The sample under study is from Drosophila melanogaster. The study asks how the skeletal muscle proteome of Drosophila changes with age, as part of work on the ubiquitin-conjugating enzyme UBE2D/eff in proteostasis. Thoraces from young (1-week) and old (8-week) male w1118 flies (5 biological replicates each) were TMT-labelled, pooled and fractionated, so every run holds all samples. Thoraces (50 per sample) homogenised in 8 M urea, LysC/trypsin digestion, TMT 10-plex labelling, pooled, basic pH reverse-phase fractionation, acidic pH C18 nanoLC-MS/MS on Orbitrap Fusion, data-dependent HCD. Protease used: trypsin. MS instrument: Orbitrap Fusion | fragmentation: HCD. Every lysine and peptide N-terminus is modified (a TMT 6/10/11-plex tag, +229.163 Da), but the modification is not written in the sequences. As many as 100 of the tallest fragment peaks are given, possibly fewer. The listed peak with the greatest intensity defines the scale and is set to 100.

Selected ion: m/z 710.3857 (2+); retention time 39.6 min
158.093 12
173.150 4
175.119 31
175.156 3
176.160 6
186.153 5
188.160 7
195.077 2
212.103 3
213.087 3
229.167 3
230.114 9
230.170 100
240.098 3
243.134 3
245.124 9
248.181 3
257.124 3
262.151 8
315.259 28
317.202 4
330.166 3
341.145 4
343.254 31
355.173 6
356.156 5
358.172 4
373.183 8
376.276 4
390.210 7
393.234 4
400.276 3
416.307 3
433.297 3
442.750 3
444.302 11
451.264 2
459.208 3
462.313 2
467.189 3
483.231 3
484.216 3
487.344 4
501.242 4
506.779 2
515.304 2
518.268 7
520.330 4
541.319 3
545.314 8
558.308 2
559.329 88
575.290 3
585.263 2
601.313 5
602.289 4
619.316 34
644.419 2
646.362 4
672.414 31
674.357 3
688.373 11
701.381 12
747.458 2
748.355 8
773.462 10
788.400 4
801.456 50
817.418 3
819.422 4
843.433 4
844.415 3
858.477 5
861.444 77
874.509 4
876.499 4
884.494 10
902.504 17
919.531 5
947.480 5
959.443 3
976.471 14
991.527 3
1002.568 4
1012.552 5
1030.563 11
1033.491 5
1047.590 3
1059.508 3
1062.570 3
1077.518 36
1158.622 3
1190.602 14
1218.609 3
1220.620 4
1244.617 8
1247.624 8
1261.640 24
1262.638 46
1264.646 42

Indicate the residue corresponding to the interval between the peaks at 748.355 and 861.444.
The spacing comes out at 113.089. That corresponds to leucine or isoleucine (L/I), residue mass 113.084.

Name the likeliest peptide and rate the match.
{"LTDLETQQSR": "99%"}

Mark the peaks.
158.093: y1-NH3, 175.119: y1, 212.103: int(TQ-H2O), 230.114: int(TQ), 230.170: intact tag, 243.134: int(LE), 245.124: y2-NH3, 257.124: int(QQ), 262.151: y2, 315.259: a1, 330.166: int(TDL), 343.254: b1, 358.172: int(TQQ), 373.183: y3-NH3, 390.210: y3, 416.307: a2, 444.302: b2, 459.208: int(TDLE), 501.242: y4-NH3, 518.268: y4, 541.319: b3-H2O, 559.329: b3, 602.289: y5-NH3, 619.316: y5, 644.419: a4, 672.414: b4, 701.381: precursor-H2O 2+, 748.355: y6, 773.462: a5, 801.456: b5, 843.433: y7-H2O, 844.415: y7-NH3, 861.444: y7, 874.509: a6, 884.494: b6-H2O, 902.504: b6, 959.443: y8-NH3, 976.471: y8, 1002.568: a7, 1012.552: b7-H2O, 1030.563: b7, 1059.508: y9-H2O, 1077.518: y9, 1158.622: b8
Apparently also in the isolation window: SIDENLSGK/2 at m/z 710.91, with 376.276: y1, 433.297: y2, 520.330: y3, 545.314: b3, 674.357: b4, 747.458: y5, 788.400: b5, 876.499: y6, 991.527: y7